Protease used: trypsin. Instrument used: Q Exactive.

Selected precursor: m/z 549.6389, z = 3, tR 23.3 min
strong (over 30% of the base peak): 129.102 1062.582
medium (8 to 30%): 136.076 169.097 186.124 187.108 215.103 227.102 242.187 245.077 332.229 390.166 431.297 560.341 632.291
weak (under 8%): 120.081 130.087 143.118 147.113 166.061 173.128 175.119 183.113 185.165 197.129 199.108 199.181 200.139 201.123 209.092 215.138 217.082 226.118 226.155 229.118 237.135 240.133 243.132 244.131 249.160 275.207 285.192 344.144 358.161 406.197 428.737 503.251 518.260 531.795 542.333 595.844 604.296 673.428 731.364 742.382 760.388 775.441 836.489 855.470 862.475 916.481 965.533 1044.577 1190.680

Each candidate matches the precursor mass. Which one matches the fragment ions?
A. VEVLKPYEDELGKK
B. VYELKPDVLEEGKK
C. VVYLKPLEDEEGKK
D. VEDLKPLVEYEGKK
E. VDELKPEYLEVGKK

E. Totals of matched b and y ions: 5 for A, 3 for B, 3 for C, 10 for D and 14 for E.

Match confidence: near certain
Annotated peaks:
147.113,y1
275.207,y2
332.229,y3
431.297,y4
560.341,y5
673.428,y6
836.489,y7
965.533,y8
1062.582,y9
531.795,y9 2+
1190.680,y10
595.844,y10 2+
215.103,b2
344.144,b3
129.102,y1-H2O
130.087,y1-NH3
542.333,y5-H2O
1044.577,y9-H2O
742.382,b13-NH3 2+
187.108,a2
285.192,internal VGK
358.161,internal DEL
390.166,internal PEY
406.197,internal EYL
503.251,internal PEYL
518.260,internal KPEY
632.291,internal PEYLE
731.364,internal PEYLEV
136.076,immonium Y